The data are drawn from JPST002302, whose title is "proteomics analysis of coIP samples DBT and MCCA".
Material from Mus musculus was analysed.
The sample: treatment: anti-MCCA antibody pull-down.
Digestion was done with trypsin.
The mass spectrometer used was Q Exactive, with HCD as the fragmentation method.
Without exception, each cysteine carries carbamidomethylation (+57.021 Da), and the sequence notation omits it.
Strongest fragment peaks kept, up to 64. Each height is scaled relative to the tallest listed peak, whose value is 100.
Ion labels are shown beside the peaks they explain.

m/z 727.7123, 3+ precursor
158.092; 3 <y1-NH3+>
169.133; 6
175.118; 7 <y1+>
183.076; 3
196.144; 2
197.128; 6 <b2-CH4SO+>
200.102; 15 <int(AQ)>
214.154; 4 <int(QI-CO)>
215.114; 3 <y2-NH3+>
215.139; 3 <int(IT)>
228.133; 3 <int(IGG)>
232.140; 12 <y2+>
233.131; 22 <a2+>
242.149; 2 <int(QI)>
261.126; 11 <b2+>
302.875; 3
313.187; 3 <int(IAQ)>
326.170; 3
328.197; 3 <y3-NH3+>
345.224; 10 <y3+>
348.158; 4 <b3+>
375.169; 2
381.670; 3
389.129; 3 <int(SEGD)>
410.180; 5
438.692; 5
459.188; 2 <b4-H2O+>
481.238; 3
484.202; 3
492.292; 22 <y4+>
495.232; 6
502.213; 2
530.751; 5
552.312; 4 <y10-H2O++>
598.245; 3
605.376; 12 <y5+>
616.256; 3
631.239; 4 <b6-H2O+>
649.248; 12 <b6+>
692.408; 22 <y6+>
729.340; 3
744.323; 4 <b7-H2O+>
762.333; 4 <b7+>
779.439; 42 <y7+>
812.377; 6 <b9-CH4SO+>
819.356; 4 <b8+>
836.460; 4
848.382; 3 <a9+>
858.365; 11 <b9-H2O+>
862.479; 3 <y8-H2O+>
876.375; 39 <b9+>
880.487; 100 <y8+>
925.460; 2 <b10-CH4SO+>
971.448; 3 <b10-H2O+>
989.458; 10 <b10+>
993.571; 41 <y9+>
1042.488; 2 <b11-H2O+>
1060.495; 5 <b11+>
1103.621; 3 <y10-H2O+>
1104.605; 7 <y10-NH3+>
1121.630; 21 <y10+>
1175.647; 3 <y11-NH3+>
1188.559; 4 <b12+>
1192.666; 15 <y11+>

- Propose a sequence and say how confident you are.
  1. M(+15.99)ISEGDIGGIAQITSSLFLGR, near certain